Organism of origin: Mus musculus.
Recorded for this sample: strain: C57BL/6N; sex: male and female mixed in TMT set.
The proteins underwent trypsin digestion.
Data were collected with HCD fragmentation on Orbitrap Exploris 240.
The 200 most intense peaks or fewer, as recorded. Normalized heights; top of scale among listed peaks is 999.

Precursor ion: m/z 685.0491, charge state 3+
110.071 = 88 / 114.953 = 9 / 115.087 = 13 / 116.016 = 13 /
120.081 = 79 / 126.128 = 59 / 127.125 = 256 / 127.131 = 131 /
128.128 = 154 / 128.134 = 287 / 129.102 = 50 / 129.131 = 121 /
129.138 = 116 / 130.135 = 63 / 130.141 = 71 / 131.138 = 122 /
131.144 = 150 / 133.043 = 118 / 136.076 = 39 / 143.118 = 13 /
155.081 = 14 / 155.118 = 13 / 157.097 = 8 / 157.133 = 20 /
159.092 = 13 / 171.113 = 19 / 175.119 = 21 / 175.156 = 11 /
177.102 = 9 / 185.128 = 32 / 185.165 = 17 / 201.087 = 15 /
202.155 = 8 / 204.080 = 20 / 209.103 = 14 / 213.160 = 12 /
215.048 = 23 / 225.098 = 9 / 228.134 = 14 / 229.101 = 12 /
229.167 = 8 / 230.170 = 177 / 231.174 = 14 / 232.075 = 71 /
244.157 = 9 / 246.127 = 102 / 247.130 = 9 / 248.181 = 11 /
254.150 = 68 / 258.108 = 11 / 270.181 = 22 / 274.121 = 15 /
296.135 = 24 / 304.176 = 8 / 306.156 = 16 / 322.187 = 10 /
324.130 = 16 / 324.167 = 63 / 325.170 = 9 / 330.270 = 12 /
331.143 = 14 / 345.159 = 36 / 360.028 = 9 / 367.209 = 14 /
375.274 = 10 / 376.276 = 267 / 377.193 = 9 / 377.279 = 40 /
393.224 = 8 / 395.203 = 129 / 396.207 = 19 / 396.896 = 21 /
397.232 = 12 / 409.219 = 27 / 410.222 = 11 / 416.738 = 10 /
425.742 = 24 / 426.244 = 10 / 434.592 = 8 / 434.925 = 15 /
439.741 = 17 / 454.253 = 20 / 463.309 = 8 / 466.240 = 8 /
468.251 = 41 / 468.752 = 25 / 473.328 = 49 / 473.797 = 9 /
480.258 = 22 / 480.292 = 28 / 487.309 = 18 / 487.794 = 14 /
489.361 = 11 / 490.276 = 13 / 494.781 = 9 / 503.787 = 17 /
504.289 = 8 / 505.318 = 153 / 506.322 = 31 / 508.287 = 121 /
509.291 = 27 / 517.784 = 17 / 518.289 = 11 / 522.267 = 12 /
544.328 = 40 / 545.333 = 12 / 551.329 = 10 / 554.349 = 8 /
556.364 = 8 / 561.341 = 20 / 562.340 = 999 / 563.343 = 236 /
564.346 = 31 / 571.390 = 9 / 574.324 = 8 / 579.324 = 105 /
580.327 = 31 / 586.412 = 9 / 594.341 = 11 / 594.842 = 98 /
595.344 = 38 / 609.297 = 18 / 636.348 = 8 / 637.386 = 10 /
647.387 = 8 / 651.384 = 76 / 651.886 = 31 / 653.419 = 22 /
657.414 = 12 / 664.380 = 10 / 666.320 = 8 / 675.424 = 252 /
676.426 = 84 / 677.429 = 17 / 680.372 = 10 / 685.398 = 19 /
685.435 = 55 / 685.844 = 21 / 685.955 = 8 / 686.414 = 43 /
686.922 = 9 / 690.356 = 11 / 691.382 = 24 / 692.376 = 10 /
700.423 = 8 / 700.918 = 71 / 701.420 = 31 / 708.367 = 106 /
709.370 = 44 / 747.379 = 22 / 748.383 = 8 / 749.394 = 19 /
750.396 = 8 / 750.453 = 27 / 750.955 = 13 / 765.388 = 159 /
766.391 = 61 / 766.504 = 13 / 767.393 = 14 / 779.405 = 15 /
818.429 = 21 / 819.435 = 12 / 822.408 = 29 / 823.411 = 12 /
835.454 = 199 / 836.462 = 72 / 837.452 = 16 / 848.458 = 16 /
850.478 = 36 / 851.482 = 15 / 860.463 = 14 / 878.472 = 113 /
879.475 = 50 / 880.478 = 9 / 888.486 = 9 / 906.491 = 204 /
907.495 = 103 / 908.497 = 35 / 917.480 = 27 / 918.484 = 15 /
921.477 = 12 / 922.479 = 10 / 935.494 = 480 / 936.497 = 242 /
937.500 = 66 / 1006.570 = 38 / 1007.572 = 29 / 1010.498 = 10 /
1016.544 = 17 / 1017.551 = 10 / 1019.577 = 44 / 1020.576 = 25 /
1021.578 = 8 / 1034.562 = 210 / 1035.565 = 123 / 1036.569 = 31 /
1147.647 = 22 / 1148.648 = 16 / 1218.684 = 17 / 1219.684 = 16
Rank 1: VSHALAEGLGVIAC(cam)IGEK(tmt) - very high, 99%
PTMs: carbamidomethylation on C14 and a TMT 6/10/11-plex tag on K18
Elemental formula: C87[13C]4H154N23[15N]O27S
Backbone bonds with an ion: 15 of 17
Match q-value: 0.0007
Protein match: Triosephosphate isomerase (Tpi1, P17751)
Taxon: Mus musculus
Stretches of unproven order: V1-H3
Annotation: 376.276: y1 +K(tmt) | 505.318: y2 +E | 562.340: y3 +G | 675.424: y4 +I | 835.454: y5 +C(cam) | 906.491: y6 +A | 1019.577: y7 +I | 324.167: b3 +VSH | 395.203: b4 +A | 508.287: b5 +L | 579.324: b6 +A | 708.367: b7 +E | 765.388: b8 +G | 878.472: b9 +L | 439.741: b9++ | 935.494: b10 +G | 468.251: b10++ | 1034.562: b11 +V | 517.784: b11++ | 1147.647: b12 +I | 574.324: b12++ | 1218.684: b13 +A | 487.309: y2-H2O | 244.157: y2-H2O++ | 544.328: y3-H2O | 657.414: y4-H2O | 818.429: y5-NH3 | 888.486: y6-H2O | 664.380: y11-H2O++ | 306.156: b3-H2O | 377.193: b4-H2O | 490.276: b5-H2O | 690.356: b7-H2O | 747.379: b8-H2O | 860.463: b9-H2O | 917.480: b10-H2O | 1016.544: b11-H2O | 367.209: a4 | 480.292: a5 | 551.329: a6 | 680.372: a7 | 850.478: a9 | 907.495: a10 | 1006.570: a11 | 129.102: int(GV-CO) | 143.118: int(GL-CO) | 157.097: int(GV) | 157.133: int(AL-CO) | 171.113: int(GL) | 185.128: int(AL) | 185.165: int(VI-CO) | 201.087: int(AE) | 204.080: int(AC(cam)-CO) | 209.103: int(HA) | 213.160: int(VI) | 225.098: int(SH) | 228.134: int(GLG) | 232.075: int(AC(cam)) | 246.127: int(C(cam)I-CO) | 258.108: int(AEG) | 270.181: int(LGV) | 274.121: int(C(cam)I) | 296.135: int(SHA) | 322.187: int(HAL) | 331.143: int(C(cam)IG) | 345.159: int(IAC(cam)) | 393.224: int(HALA) | 409.219: int(SHAL) | 110.071: immonium H | 133.043: immonium C(cam) | 230.170: cleaved tag | 126.128: reporter | 127.125: reporter | 127.131: reporter | 128.128: reporter | 128.134: reporter | 129.131: reporter | 129.138: reporter | 130.135: reporter | 130.141: reporter | 131.138: reporter | 131.144: reporter | 231.174: cleaved tag iso1 | 247.130: int(C(cam)I-CO) iso1 | 325.170: b3 iso1 | 377.279: y1 iso1 | 396.207: b4 iso1 | 410.222: int(SHAL) iso1 | 468.752: b10++ iso1 | 506.322: y2 iso1 | 509.291: b5 iso1 | 518.289: b11++ iso1 | 545.333: y3-H2O iso1 | 563.343: y3 iso1 | 564.346: y3 iso2 | 580.327: b6 iso1 | 676.426: y4 iso1 | 677.429: y4 iso2 | 709.370: b7 iso1 | 748.383: b8-H2O iso1 | 766.391: b8 iso1 | 767.393: b8 iso2 | 819.435: y5-NH3 iso1 | 836.462: y5 iso1 | 851.482: a9 iso1 | 879.475: b9 iso1 | 880.478: b9 iso2 | 908.497: a10 iso1 | 918.484: b10-H2O iso1 | 936.497: b10 iso1 | 937.500: b10 iso2 | 1007.572: a11 iso1 | 1017.551: b11-H2O iso1 | 1020.576: y7 iso1 | 1021.578: y7 iso2 | 1035.565: b11 iso1 | 1036.569: b11 iso2 | 1148.648: b12 iso1 | 1219.684: b13 iso1